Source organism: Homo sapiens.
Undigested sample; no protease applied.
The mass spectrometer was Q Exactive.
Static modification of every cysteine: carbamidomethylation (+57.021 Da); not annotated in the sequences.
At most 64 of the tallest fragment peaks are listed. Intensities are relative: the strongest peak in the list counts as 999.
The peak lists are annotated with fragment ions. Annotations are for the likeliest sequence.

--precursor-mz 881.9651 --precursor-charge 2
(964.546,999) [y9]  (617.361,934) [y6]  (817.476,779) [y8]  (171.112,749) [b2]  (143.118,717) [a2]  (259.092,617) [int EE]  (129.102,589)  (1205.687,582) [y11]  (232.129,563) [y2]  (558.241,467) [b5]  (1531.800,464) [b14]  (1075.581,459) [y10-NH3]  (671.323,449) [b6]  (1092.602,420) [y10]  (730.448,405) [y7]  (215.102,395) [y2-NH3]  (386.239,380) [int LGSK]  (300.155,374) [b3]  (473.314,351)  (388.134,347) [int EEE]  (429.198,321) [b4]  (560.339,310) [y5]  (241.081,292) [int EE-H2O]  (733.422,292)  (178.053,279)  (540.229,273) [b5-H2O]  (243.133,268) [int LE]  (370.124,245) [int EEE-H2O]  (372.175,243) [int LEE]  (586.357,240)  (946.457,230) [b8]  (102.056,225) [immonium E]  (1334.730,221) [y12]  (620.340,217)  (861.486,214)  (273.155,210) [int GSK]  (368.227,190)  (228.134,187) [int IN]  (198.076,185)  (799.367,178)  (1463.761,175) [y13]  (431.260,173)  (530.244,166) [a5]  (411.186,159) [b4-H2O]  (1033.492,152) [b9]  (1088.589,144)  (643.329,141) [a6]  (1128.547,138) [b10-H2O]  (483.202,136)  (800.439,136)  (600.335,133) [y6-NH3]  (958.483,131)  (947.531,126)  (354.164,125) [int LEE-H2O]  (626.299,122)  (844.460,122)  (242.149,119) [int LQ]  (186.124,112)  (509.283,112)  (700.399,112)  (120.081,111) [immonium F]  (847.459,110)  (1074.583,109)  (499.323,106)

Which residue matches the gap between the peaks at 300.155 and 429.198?
The peaks are 129.043 apart, matching glutamate (E) with residue mass 129.043.

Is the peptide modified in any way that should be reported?
Modifications to report: none.

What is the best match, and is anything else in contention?
GLEEELQFSLGSKINV - very high, 99%